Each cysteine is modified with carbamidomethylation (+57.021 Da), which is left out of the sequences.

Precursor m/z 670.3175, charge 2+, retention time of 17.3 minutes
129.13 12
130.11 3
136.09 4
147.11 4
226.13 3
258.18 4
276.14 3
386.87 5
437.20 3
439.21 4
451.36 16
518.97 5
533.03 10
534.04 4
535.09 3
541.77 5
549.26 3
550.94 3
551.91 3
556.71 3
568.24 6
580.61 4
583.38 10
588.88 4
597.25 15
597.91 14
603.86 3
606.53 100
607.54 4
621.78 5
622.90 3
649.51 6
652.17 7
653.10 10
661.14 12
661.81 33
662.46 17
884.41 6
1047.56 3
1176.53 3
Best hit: RRGEGSEEYEK
Assignment confidence: 99%
Modifications: none
Theoretical neutral mass: 1338.6164 Da
Precursor error: +3.0 ppm
Backbone bonds with an ion: 4 of 10
Source protein: Uncharacterized protein (Tb09.244.2670, Q38CY1)
Taxon: Trypanosoma brucei
Identified fragments: 451.36 is b8²⁺, 597.25 is b10²⁺, 129.13 is a1 or y1-H2O, 661.14 is precursor-H2O²⁺, 533.03 is b9²⁺, 583.38 is y10-H2O²⁺, 568.24 is y4, 884.41 is b8-NH3, 147.11 is y1, 439.21 is y3, 136.09 is imm Y, 258.18 is y2-H2O, 1176.53 is b10-NH3, 276.14 is y2, 1047.56 is b9-NH3

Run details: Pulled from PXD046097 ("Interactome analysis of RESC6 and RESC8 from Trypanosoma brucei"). This sample is of Trypanosoma brucei origin. Biotin labelling (100 µM, 20 min), mitochondrial isolation, streptavidin bead pulldown, SDS-aided on-bead precipitation and trypsin digestion; nano-LC on a 65 cm CSH C18 column, Orbitrap Fusion Lumos, DDA with HCD and ion trap MS2. Sample conditions: strain: procyclic form 29-13; material: mitochondrial extract; extract: streptavidin pulldown of biotinylated proteins; genotype: RESC6-TurboID, RESC14 RNAi. Protease for the digest: trypsin. Note that the data were acquired on Orbitrap Fusion Lumos with HCD fragmentation. The fragment scans are low resolution (about ±0.5 m/z).